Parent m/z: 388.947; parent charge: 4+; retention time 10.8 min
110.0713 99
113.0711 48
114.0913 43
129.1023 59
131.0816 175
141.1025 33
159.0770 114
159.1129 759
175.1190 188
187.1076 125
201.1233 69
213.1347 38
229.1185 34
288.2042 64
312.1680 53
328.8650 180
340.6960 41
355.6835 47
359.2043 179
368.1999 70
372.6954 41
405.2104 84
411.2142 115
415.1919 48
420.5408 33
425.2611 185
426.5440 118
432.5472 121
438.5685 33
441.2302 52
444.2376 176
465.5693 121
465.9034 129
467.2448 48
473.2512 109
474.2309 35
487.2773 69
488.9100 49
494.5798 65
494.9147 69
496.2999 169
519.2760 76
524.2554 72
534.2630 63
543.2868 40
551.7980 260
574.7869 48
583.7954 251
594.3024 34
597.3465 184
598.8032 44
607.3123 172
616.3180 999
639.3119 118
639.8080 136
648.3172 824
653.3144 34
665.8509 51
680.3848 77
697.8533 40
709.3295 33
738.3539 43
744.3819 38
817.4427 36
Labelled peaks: 175.1190 is y1 +R, 288.2042 is y2 +I, 425.2611 is y3 +H, 213.1347 is y3^2, 496.2999 is y4 +A, 597.3465 is y5 +T, 744.3819 is y6 +M[Oxidation], 372.6954 is y6^2, 441.2302 is y7^2 +H, 519.2760 is y8^2 +R, 583.7954 is y9^2 +E, 648.3172 is y10^2 +E, 432.5472 is y10^3, 697.8533 is y11^2 +V, 465.5693 is y11^3, 494.5798 is y12^3 +S, 159.0770 is b2 +AS, 680.3848 is y6-CH4SO, 340.6960 is y6-CH4SO^2, 817.4427 is y7-CH4SO, 487.2773 is y8-CH4SO^2, 551.7980 is y9-CH4SO^2, 574.7869 is y9-H2O^2, 616.3180 is y10-CH4SO^2, 639.3119 is y10-H2O^2, 639.8080 is y10-NH3^2, 665.8509 is y11-CH4SO^2, 131.0816 is a2, 159.1129 is internal-SV-CO, 187.1076 is internal-SV, 201.1233 is internal-VE-CO, 229.1185 is internal-VE, 415.1919 is internal-EER, 110.0713 is immonium H, 465.9034 is y11^3 13C, 494.9147 is y12^3 13C
Rank 1: ASVEERHM[Oxidation]TAHIR, probability 99%
Modified residues: oxidation on M8
Monoisotopic mass: 1551.7576 Da
Intensity explained: 74%
Bonds covered: 12 of 12
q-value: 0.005
Observed mass: 1551.759 Da
Peptide ends: one end was not made by the enzyme

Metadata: Sample details: run type: standard; material: synthetic tryptic peptide pool. Fragmentation was carried out by HCD, with Orbitrap Fusion ETD as the instrument. No biological sample was used; the peptides were synthesised.